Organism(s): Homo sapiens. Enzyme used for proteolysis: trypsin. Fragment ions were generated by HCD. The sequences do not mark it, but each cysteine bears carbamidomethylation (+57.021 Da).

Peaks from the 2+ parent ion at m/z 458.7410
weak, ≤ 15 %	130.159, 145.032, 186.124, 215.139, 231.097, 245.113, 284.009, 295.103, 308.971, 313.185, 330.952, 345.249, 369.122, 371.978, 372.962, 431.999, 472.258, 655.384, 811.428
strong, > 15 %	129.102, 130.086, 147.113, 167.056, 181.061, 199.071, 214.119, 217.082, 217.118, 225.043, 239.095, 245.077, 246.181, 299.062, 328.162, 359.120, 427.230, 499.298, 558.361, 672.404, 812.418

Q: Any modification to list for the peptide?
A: No, none to report.

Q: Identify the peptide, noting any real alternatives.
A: DENVNVVK
Assignment confidence: 98%
Runners-up: -

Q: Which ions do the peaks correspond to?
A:
129.102	y1-H2O
130.086	y1-NH3
147.113	y1
186.124	internal NV-CO
214.119	internal NV
217.082	a2
245.077	b2
246.181	y2
313.185	internal VNV
328.162	internal NVN
345.249	y3
359.120	b3
427.230	internal NVNV
558.361	y5
655.384	y6-NH3
672.404	y6

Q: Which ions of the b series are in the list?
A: b2 and b3.

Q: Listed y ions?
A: y1, y2, y3, y5 and y6.

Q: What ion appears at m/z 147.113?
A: For m/z 147.113, the assignment is y1: the last residue (K), charge 1+.

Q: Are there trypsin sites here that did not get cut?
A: No missed sites.